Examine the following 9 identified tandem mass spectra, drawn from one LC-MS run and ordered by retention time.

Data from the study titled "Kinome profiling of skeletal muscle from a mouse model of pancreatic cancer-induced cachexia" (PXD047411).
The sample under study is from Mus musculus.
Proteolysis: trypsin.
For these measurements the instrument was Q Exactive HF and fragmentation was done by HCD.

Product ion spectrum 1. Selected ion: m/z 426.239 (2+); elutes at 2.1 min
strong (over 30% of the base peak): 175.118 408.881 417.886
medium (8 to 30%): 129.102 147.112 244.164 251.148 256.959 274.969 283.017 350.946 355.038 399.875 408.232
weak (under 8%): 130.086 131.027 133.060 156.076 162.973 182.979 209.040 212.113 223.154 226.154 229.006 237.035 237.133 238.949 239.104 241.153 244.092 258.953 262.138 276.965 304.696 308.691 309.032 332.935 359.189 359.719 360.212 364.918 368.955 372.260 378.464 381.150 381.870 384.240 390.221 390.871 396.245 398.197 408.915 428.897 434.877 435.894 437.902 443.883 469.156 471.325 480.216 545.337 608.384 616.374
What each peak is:
147.112 y1
244.164 y2
372.260 y3
471.325 y4
608.384 y5
304.696 y5^2
244.092 b2
381.150 b3
480.216 b4
129.102 y1-H2O
130.086 y1-NH3
226.154 y2-H2O
360.212 y6-NH3^2
Best candidate: DQHVKPK
Certainty: 0.90
Share of listed intensity explained: 12% | Protein: Titin (Ttn, A2ASS6) | Observed mass: 850.463 Da

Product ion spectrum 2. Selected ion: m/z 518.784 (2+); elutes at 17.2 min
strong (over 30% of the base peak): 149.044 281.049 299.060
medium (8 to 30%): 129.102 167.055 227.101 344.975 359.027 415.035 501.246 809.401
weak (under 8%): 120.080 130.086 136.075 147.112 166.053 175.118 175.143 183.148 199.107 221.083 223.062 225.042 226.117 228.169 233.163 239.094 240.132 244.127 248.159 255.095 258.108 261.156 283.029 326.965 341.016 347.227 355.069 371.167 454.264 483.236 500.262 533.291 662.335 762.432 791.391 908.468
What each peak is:
147.112 y1
347.227 y3
533.291 y5
662.335 y6
809.401 y7
908.468 y8
228.169 b2
791.391 b7
129.102 y1-H2O
130.086 y1-NH3
244.127 b4-NH3^2
120.080 F immonium
Best candidate: KVFEGETVK
Certainty: 0.90
Share of listed intensity explained: 14% | Protein: Myotilin (Myot, Q9JIF9) | Observed mass: 1035.553 Da

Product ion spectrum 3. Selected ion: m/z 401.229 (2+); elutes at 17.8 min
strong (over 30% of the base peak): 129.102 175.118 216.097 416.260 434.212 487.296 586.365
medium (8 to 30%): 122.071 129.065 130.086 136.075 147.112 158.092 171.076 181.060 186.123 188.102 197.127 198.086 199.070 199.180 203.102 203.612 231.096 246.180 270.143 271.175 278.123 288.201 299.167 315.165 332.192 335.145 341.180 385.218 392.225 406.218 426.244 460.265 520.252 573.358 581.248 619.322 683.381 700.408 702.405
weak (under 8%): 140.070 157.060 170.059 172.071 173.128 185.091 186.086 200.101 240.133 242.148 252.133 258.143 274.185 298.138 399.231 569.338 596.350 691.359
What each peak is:
175.118 y1
288.201 y2
416.260 y3
487.296 y4
586.365 y5
700.408 y6
216.097 b2
315.165 b3
158.092 y1-NH3
271.175 y2-NH3
399.231 y3-NH3
569.338 y5-NH3
683.381 y6-NH3
198.086 b2-H2O
199.070 b2-NH3
298.138 b3-NH3
188.102 a2
392.225 prec-H2O^2
200.101 internal AQ
242.148 internal QI
Best candidate: TNVAQIR
Certainty: 0.99
Share of listed intensity explained: 49% | Observed mass: 800.443 Da

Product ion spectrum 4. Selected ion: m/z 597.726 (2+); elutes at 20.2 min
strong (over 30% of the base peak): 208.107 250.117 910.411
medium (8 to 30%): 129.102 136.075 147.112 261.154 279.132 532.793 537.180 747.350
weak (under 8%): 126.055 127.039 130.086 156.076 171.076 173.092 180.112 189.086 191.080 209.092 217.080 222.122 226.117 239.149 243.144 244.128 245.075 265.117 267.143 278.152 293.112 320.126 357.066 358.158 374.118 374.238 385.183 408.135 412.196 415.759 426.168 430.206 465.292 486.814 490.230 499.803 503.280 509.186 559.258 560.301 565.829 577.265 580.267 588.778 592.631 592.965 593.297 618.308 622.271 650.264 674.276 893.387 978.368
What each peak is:
147.112 y1
278.152 y2
490.230 y4
978.368 y8
217.080 b2
129.102 y1-H2O
130.086 y1-NH3
189.086 a2
Best candidate: SEDEDEPDMK
Certainty: 0.90
Share of listed intensity explained: 11% | Protein: Ryanodine receptor 1 (Ryr1, E9PZQ0) | Observed mass: 1193.437 Da

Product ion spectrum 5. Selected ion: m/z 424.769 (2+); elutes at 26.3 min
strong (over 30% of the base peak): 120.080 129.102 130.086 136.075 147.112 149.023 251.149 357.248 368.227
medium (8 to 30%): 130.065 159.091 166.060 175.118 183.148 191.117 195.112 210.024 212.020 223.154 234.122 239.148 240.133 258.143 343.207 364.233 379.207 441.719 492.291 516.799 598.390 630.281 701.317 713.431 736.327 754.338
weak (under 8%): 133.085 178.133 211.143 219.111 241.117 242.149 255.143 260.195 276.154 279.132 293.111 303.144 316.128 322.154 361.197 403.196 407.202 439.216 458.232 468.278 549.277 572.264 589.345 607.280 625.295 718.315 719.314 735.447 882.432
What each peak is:
147.112 y1
260.195 y2
357.248 y3
598.390 y5
735.447 y6
368.227 y6^2
251.149 b2
364.233 b3
492.291 b4
589.345 b5
129.102 y1-H2O
130.086 y1-NH3
468.278 y4-NH3
343.207 b6-NH3^2
223.154 a2
379.207 internal HLQ
Best candidate: LHLQPIK
Certainty: 0.99
Share of listed intensity explained: 43% | Observed mass: 847.523 Da

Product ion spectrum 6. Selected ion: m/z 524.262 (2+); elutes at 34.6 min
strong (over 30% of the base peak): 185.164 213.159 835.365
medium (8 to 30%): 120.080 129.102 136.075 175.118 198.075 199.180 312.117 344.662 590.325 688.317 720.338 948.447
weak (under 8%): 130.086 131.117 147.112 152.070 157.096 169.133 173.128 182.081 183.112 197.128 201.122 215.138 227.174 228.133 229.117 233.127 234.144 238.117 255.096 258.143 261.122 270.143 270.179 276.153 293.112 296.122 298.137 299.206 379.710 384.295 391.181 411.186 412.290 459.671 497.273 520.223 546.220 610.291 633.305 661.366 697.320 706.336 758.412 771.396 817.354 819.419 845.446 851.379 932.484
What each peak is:
147.112 y1
276.153 y2
391.181 y3
520.223 y4
633.305 y5
720.338 y6
835.365 y7
948.447 y8
213.159 b2
129.102 y1-H2O
130.086 y1-NH3
258.143 y2-H2O
817.354 y7-H2O
185.164 a2
173.128 internal SL-CO
183.112 internal SL-H2O
201.122 internal SL
229.117 internal ID
Best candidate: VIDSLEDEK
Certainty: 0.99
Share of listed intensity explained: 46% | Protein: Synemin (Synm, Q70IV5) | Observed mass: 1046.509 Da

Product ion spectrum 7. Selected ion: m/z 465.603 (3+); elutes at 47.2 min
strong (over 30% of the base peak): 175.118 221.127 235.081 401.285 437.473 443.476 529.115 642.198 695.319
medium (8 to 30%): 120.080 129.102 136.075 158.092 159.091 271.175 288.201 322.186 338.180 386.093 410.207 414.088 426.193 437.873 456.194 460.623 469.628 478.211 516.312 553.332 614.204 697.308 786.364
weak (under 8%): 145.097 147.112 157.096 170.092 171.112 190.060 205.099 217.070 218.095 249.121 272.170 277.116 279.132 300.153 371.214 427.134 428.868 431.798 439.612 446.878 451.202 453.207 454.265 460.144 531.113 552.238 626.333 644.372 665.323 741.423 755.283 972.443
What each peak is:
147.112 y1
644.372 y6
741.423 y7
371.214 y7^2
454.265 b4
553.332 b5
129.102 y1-H2O
Best candidate: KPDIVTPNGLNVK
Certainty: 0.90
Share of listed intensity explained: 5% | Protein: Glycogen [starch] synthase, muscle (Gys1, Q9Z1E4) | Observed mass: 1393.787 Da

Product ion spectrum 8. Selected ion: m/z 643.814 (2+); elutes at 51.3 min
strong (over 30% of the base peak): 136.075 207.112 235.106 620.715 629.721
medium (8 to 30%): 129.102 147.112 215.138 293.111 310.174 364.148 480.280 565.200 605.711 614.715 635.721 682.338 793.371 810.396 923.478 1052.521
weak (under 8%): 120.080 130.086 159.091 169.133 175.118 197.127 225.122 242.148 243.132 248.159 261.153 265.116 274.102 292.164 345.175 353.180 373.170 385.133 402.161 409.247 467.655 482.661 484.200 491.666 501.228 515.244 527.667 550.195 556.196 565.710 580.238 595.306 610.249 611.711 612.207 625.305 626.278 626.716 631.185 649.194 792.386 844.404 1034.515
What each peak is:
147.112 y1
310.174 y2
480.280 y4
595.306 y5
682.338 y6
810.396 y7
923.478 y8
1052.521 y9
235.106 b2
364.148 b3
129.102 y1-H2O
130.086 y1-NH3
292.164 y2-H2O
792.386 y7-H2O
793.371 y7-NH3
1034.515 y9-H2O
207.112 a2
215.138 internal EL-CO
225.122 internal EL-H2O
242.148 internal LQ
243.132 internal EL
265.116 internal YE-CO
274.102 internal SDA
293.111 internal YE
373.170 internal SDAV
402.161 internal QSDA
136.075 Y immonium
Best candidate: AYELQSDAVYK
Certainty: 0.99
Share of listed intensity explained: 63% | Protein: Nebulin (Neb, A0A571BF58) | Observed mass: 1285.613 Da

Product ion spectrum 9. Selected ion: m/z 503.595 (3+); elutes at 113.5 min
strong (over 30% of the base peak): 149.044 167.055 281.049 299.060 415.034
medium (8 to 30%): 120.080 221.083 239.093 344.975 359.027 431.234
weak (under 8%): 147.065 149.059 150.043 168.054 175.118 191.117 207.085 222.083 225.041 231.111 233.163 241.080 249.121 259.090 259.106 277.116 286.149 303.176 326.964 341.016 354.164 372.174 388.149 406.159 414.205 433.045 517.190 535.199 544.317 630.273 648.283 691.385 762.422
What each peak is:
175.118 y1
303.176 y2
431.234 y3
544.317 y4
691.385 y5
762.422 y6
277.116 b2
406.159 b3
535.199 b4
648.283 b5
286.149 y2-NH3
414.205 y3-NH3
259.106 b2-H2O
388.149 b3-H2O
517.190 b4-H2O
630.273 b5-H2O
249.121 a2
120.080 F immonium
Best candidate: EFEELVAFIQQR
Certainty: 0.90
Share of listed intensity explained: 14% | Protein: Titin (Ttn, A2ASS6) | Observed mass: 1507.763 Da